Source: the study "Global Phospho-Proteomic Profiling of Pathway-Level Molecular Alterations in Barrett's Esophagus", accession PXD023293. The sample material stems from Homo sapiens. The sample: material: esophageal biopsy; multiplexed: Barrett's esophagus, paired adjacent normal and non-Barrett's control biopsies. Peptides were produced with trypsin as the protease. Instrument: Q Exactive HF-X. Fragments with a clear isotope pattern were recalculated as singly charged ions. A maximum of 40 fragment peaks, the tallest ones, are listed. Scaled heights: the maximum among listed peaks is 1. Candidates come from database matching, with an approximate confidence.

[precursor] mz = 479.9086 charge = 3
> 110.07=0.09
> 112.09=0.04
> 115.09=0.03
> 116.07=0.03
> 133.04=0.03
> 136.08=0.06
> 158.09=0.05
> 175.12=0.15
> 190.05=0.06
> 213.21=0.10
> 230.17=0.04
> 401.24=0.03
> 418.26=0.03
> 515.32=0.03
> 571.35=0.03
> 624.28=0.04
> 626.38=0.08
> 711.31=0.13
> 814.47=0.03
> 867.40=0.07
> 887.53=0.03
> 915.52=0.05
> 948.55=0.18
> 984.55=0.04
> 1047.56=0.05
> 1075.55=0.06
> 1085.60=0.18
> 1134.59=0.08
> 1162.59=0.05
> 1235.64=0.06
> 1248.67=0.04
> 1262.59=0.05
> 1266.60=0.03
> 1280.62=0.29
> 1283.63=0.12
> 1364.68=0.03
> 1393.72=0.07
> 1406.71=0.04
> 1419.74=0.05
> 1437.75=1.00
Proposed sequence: (ac)-M(ox)YHNSSQK(tmt)R (0.98)
Mods: acetylation on the N-terminus, oxidation on M1 and a TMT 6/10/11-plex tag on K8
Formula: C57[13C]4H97N18[15N]O19S
Calculated monoisotopic mass: 1436.7033 Da
Mass error: +0.4 ppm
Intensity explained: 24%
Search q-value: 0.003
Source protein: Cyclin-H (CCNH, P51946)
Location: 1-9
Protein's organism: Homo sapiens
Residues the ladder does not order: N4-K8
Peak identities:
y1: 175.12
y6: 948.55
y7: 1085.60
y8: 1248.67
b1: 190.05
y1-NH3: 158.09
immonium H: 110.07
immonium R-NH3: 112.09
immonium Y: 136.08
whole tag: 230.17